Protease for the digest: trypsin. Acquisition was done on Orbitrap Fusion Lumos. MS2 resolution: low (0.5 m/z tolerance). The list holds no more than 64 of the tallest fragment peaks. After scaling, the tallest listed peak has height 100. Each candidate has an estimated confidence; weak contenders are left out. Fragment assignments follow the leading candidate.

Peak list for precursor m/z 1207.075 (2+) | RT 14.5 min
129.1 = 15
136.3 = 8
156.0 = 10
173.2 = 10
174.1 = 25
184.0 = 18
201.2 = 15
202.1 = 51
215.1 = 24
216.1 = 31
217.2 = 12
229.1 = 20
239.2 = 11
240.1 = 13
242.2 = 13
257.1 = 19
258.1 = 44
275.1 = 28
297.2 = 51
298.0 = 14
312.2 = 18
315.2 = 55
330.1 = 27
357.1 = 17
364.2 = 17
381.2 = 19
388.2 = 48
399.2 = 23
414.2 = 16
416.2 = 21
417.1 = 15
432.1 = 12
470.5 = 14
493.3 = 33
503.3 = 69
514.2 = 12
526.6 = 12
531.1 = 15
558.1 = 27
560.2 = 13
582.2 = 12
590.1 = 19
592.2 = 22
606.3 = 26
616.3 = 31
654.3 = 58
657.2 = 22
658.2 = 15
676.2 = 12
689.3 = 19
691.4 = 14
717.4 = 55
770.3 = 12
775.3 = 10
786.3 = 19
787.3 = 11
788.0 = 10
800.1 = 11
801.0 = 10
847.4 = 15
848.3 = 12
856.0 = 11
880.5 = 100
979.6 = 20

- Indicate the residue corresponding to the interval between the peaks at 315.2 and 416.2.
  gap=101.0; residue=threonine (T); residue mass=101.0

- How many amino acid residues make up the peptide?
  The peptide has 21 residues.

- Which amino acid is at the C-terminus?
  Lysine [K].

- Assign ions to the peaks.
  129.1 y1-H2O+, 136.3 imm(Y), 174.1 a2+, 184.0 b2-H2O+, 202.1 b2+, 258.1 y2-NH3+, 275.1 y2+, 297.2 b3-H2O+, 315.2 b3+, 388.2 y3+, 399.2 b4-NH3+, 416.2 b4+, 503.3 y4+, 514.2 b5-NH3+, 531.1 b5+, 616.3 y5+, 654.3 y11++, 717.4 y6+, 880.5 y7+, 979.6 y8+

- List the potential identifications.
  NSITDSQMDDVEVVYTIDIQK, 99%

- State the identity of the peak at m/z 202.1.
  m/z 202.1 is assigned as b2+, that is, the first 2 residues (NS), charge 1+.

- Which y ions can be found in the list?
  y2, y3, y4, y5, y6, y7, y8 and y11.

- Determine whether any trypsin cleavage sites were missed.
  No site was missed.

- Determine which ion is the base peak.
  The peak at m/z 880.5 is the ion y7+, which here means the last 7 residues (YTIDIQK), charge 1+.